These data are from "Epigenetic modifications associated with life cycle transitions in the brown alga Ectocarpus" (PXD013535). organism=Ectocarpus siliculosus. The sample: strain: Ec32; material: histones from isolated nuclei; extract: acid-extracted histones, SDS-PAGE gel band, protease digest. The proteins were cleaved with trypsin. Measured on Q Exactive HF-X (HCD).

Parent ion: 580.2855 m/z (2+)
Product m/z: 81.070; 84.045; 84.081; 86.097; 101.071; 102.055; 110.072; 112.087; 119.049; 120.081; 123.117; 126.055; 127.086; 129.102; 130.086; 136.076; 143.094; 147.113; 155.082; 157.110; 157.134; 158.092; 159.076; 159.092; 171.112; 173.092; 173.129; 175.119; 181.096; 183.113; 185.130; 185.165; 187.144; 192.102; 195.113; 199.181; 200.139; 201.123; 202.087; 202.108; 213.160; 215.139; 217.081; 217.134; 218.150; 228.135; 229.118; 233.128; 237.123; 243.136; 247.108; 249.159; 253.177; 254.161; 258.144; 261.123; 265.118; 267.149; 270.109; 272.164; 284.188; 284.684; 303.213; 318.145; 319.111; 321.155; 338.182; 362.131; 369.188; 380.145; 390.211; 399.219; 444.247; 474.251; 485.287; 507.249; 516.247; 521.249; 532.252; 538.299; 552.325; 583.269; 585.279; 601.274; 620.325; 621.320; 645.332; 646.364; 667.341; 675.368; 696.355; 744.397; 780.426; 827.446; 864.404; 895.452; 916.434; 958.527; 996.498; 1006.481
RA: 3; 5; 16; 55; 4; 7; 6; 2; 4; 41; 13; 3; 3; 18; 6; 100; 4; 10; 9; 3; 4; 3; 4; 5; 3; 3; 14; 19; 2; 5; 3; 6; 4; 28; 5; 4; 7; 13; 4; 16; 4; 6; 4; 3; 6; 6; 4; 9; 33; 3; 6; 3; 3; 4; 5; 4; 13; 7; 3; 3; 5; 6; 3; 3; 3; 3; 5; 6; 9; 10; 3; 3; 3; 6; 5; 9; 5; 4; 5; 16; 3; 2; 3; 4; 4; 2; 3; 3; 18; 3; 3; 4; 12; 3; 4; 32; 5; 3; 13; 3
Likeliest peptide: YTDLESLYR - 0.99
Modifications: none; Elemental formula: C52H78N12O18; Calculated monoisotopic mass: 1158.5557 Da; Share of listed intensity explained: 49%; Cleavages seen: 7 of 8; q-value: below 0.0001; Organism: Ectocarpus siliculosus; Neutral mass: 1158.556 Da; Residues whose order the peaks leave open: S6-L7
Identified fragments:
- 175.119: y1 +R
- 338.182: y2 +Y
- 538.299: y4 +SL
- 667.341: y5 +E
- 780.426: y6 +L
- 895.452: y7 +D
- 996.498: y8 +T
- 265.118: b2 +YT
- 380.145: b3 +D
- 158.092: y1-NH3
- 321.155: y2-NH3
- 247.108: b2-H2O
- 362.131: b3-H2O
- 237.123: a2
- 173.129: int(SL-CO)
- 183.113: int(SL-H2O)
- 201.123: int(SL)
- 215.139: int(LE-CO)
- 217.081: int(TD)
- 229.118: int(DL)
- 243.136: int(LE)
- 84.045: Imm-E-H2O
- 86.097: Imm-L/I
- 102.055: Imm-E
- 112.087: Imm-R-NH3
- 136.076: Imm-Y